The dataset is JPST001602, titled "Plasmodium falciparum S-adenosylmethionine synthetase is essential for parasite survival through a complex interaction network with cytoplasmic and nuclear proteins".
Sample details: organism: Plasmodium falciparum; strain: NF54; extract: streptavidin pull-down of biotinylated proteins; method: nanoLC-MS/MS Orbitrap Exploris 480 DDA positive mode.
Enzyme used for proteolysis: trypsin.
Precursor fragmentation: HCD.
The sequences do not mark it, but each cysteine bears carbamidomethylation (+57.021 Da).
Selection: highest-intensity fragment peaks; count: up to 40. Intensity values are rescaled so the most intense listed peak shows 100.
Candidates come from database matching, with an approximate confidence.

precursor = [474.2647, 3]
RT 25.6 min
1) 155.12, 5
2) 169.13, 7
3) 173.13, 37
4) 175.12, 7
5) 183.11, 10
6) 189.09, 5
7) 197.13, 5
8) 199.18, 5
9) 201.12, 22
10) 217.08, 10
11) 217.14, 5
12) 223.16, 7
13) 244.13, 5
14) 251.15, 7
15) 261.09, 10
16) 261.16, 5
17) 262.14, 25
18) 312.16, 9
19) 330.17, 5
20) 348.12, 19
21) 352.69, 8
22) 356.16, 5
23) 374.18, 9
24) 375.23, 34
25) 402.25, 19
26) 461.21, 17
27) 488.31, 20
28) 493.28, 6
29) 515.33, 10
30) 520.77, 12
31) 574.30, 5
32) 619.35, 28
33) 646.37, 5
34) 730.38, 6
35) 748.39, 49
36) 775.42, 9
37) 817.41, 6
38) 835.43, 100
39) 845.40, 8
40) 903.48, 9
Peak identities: 175.12 is y1; 402.25 is y4; 515.33 is y5; 903.48 is y8; 520.77 is y9++; 646.37 is b6; 775.42 is b7
Hits:
* APVIHQEMIGGLR (prob. 90%)
Modified residues: none
Theoretical neutral mass: 1419.7657 Da
Backbone bonds with an ion: 7 of 12
Measured neutral mass: 1419.772 Da
Peptide ends: one end was not made by the enzyme
Residues the ladder does not order: A1-I4, G10-L12